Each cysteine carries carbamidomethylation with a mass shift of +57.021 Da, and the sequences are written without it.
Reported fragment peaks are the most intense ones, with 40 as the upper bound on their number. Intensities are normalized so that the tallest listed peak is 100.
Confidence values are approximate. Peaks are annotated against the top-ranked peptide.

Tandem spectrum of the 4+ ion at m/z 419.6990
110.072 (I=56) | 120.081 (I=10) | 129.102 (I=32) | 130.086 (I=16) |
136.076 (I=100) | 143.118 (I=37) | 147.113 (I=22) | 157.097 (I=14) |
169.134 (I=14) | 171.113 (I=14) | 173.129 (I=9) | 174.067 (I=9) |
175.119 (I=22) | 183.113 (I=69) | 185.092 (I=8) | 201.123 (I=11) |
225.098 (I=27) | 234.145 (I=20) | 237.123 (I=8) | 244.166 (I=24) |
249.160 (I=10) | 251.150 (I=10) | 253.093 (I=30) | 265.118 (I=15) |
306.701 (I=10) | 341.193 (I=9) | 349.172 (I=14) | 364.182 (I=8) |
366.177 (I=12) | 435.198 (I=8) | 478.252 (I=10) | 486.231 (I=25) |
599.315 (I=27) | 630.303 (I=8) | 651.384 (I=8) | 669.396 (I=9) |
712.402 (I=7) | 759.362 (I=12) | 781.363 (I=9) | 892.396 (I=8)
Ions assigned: 147.113: y1+ | 234.145: y2+ | 349.172: y3+ | 486.231: y4+ | 599.315: y5+ | 712.402: y6+ | 129.102: y1-H2O+ | 130.086: y1-NH3+ | 435.198: b4-H2O+ | 201.123: a2+ | 366.177: internal-IHD | 110.072: imm H | 136.076: imm Y
Match: EVSHCSTYIIHDSK
Probability correct: 90%
Modified residues: only the fixed ones
Formula: C71H110N20O25S
Theoretical neutral mass: 1674.7672 Da
Precursor error: -0.2 ppm
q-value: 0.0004
Order not shown by the fragments: E1-Y8

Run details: The study covers Spodoptera frugiperda and Trichoplusia ni. Proteins were cut into peptides with trypsin. Note that fragments of known charge are reported as if singly charged.